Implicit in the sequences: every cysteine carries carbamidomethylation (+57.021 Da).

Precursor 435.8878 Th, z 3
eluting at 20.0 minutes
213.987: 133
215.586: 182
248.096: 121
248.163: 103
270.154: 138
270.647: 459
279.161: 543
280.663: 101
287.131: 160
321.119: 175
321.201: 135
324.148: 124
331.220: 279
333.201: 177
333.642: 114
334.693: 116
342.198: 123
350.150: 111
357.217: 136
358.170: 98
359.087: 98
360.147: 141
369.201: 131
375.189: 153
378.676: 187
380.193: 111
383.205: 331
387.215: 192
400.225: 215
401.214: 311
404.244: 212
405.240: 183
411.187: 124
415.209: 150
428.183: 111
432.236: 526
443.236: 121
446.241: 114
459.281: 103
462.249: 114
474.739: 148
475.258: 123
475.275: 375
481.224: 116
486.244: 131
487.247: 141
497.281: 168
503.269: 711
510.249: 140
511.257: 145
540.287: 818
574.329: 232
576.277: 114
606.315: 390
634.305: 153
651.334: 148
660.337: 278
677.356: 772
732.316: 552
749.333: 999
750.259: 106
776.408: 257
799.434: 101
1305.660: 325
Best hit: RGFAAMDPERR
Conf.: almost certain
Theoretical neutral mass: 1304.6408 Da | Explained intensity: 47% | Species: Caulobacter vibrioides | Neutral mass: 1304.642 Da | Residues whose order the peaks leave open: R1-A4, P8-E9
Interpreted peaks:
331.220: y2 +RR
279.161: y4^2+ +PE
432.236: b4
503.269: b5 +A
634.305: b6 +M
749.333: b7 +D
443.236: y3-NH3
540.287: y4-NH3
270.154: y4-H2O^2+
270.647: y4-NH3^2+
415.209: b4-NH3
486.244: b5-NH3
732.316: b7-NH3
333.201: a3
475.275: a5
606.315: a6
383.205: int(PER)

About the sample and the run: Species: Caulobacter vibrioides NA1000. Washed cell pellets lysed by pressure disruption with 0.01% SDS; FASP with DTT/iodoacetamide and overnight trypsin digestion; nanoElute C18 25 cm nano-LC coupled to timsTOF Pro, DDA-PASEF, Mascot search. Sample details: strain: NA1000; material: whole cells. The digest was prepared with trypsin. Instrument = timsTOF Pro.